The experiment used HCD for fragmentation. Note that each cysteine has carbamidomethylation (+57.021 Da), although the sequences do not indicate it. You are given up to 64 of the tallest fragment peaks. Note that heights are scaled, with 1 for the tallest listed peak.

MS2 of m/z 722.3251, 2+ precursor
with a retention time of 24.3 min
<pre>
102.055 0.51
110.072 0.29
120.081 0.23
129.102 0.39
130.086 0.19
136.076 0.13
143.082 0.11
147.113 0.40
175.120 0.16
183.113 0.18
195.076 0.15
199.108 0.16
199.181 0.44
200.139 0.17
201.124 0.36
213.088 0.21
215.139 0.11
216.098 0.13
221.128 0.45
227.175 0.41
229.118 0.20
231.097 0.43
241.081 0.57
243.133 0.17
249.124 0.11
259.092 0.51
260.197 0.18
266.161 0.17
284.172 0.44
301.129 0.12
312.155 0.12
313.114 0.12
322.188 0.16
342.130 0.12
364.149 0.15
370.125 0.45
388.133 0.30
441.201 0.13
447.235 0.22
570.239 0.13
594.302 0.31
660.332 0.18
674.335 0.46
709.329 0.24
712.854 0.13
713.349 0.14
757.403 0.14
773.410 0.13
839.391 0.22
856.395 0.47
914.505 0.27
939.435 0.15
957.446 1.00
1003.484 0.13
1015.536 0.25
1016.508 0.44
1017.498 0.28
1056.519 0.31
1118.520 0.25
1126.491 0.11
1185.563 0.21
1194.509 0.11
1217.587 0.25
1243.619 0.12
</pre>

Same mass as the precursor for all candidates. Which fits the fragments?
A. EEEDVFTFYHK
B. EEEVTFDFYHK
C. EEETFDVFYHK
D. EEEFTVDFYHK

Result: B, EEEVTFDFYHK.

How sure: 99%
Fragment annotation: 102.055 a1, 110.072 H immonium, 120.081 F immonium, 129.102 y1-H2O, 130.086 y1-NH3, 136.076 Y immonium, 147.113 y1, 183.113 internal VT-H2O, 201.124 internal VT, 221.128 internal TF-CO, 229.118 internal EV, 231.097 a2, 241.081 b2-H2O, 249.124 internal TF, 259.092 b2, 266.161 y2-H2O, 284.172 y2, 301.129 internal YH, 364.149 internal TFD, 370.125 b3-H2O, 388.133 b3, 447.235 y3, 570.239 b5-H2O, 594.302 y4, 709.329 y5, 856.395 y6, 939.435 y7-H2O, 957.446 y7, 1056.519 y8, 1185.563 y9